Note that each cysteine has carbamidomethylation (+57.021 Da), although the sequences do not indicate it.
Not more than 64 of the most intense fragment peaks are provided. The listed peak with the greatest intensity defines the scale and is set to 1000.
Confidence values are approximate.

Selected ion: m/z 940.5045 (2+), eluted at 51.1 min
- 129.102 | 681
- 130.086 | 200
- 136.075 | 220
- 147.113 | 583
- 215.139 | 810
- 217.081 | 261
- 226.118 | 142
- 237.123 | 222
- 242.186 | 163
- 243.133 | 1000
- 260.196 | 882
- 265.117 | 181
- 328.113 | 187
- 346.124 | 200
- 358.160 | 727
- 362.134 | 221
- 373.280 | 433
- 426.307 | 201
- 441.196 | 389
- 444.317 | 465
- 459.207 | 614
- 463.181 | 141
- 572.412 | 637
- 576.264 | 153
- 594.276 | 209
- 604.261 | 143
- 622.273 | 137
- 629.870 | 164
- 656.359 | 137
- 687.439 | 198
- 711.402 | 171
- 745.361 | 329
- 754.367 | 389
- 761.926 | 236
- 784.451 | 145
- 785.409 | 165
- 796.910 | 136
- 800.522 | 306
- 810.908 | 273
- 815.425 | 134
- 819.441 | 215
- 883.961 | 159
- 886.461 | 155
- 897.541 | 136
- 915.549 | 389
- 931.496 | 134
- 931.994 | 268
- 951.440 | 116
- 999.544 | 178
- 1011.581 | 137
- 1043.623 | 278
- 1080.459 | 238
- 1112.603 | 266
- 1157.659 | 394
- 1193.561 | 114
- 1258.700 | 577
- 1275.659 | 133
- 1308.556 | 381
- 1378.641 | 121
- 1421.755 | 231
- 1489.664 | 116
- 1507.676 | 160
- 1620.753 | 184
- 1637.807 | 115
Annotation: 147.113 -> y1 +K | 260.196 -> y2 +L | 373.280 -> y3 +L | 444.317 -> y4 +A | 572.412 -> y5 +K | 687.439 -> y6 +D | 800.522 -> y7 +L | 915.549 -> y8 +D | 629.870 -> y11^2+ +TNK | 711.402 -> y12^2+ +Y | 761.926 -> y13^2+ +T | 819.441 -> y14^2+ +D | 883.961 -> y15^2+ +E | 243.133 -> b2 +LE | 358.160 -> b3 +D | 459.207 -> b4 +T | 622.273 -> b5 +Y | 1193.561 -> b10 | 754.367 -> b13^2+ +DKA | 810.908 -> b14^2+ +L | 129.102 -> y1-H2O | 130.086 -> y1-NH3 | 242.186 -> y2-H2O | 426.307 -> y4-H2O | 897.541 -> y8-H2O | 441.196 -> b4-H2O | 604.261 -> b5-H2O | 745.361 -> b13-H2O^2+ | 215.139 -> a2 | 594.276 -> a5 | 931.496 -> precursor-H2O^2+ | 931.994 -> precursor-NH3^2+ | 217.081 -> internal DT | 237.123 -> internal TY-CO | 265.117 -> internal TY | 328.113 -> internal EDT-H2O | 346.124 -> internal EDT | 136.075 -> imm(Y)
Suggested sequence: LEDTYTNKDLDKALLK (99%)
Formula: C83H138N20O29
Calculated monoisotopic mass: 1878.9939 Da
Precursor mass error: +0.3 ppm
Bonds covered: 13 of 15
Protein's organism: Homo sapiens
Neutral mass: 1878.994 Da
Residues whose order the peaks leave open: T6-K8

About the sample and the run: Organism: Homo sapiens. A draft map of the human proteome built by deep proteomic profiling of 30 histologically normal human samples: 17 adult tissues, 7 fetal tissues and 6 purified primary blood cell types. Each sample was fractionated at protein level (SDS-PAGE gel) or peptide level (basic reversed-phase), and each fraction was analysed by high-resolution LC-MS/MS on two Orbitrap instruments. Sample details: clinical group: histologically normal; time: fetal; material: liver; extract: basic reversed-phase peptide fractionation; method: basic reversed-phase fractionation, LTQ Orbitrap Elite; fraction: 18. Digestion enzyme: trypsin. How were the ions fragmented? By HCD.